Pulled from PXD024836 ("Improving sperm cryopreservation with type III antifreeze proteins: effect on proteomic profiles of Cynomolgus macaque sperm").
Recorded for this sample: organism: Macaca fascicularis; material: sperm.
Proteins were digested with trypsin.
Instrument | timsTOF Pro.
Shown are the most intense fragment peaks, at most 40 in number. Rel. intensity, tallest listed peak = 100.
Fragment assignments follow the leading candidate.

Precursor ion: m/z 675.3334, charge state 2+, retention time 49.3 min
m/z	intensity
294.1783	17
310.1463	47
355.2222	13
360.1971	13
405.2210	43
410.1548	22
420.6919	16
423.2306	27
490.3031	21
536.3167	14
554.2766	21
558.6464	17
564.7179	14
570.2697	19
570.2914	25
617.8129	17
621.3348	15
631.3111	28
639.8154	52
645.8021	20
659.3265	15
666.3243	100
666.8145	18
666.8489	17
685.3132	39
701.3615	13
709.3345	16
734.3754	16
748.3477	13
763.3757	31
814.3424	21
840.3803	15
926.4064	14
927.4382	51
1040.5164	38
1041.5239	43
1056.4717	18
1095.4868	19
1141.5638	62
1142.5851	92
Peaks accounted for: y2 294.1783, y4 570.2914, y5 685.3132, y7 927.4382, y8 1040.5164, y9 1141.5638, y10²⁺ 639.8154, b3 310.1463, b4 423.2306, b5 536.3167, b4-H2O 405.2210, parent-H2O²⁺ 666.3243, parent-NH3²⁺ 666.8145, y8+i 1041.5239
Peptide candidates: {"AHTLLEDFEFK": "confident, 99%"}
Elemental formula: C63H92N14O19; Precursor mass error: -10.4 ppm; Matched intensity: 52%; Stretches of unproven order: F8-E9, F10-K11